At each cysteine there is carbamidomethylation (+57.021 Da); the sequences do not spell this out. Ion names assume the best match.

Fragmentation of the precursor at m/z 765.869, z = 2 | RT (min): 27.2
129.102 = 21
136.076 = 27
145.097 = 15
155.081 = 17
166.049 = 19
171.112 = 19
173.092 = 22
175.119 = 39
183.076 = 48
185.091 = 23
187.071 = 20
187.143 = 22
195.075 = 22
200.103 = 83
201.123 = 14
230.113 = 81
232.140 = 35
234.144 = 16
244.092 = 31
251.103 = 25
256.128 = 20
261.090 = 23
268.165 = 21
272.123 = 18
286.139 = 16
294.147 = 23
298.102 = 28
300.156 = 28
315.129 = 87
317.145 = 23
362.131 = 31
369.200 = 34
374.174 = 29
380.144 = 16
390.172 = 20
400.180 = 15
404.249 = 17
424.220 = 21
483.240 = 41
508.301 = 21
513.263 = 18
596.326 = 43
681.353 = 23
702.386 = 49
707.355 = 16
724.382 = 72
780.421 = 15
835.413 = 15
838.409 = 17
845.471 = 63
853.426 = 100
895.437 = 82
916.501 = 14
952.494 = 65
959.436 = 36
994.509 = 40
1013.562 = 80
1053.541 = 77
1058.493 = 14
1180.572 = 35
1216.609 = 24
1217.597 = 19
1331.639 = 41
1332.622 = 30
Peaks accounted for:
175.12 → y1
232.14 → y2
369.20 → y3
483.24 → y4
596.33 → y5
724.38 → y6
853.43 → y7
952.49 → y8
1053.54 → y9
1216.61 → y10
1331.64 → y11
200.10 → b2
315.13 → b3
707.36 → y6-NH3
835.41 → y7-H2O
183.08 → b2-NH3
298.10 → b3-NH3
201.12 → int. TV
244.09 → int. QD
362.13 → int. DYT-H2O
380.14 → int. DYT
136.08 → imm. Y
ID: AQDYTVEQLNHGR [99%]
Chemical formula: C64H99N21O23
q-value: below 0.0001
Protein: Protein-export membrane protein SecF (secF, B4EU16)
Position in protein: 17-29
Neutral mass: 1529.723 Da
Likely interfering peptide: TQSTTPAPSASVAVSK (2+), giving b2 230.11, y2 234.14, b3 317.15, y4 404.25, y9 845.47, y11 1013.56

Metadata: Species in the dataset: Candida albicans and Proteus mirabilis HI4320. The protein sample was treated with trypsin for digestion. The mass spectrometer used for acquisition was Q Exactive HF.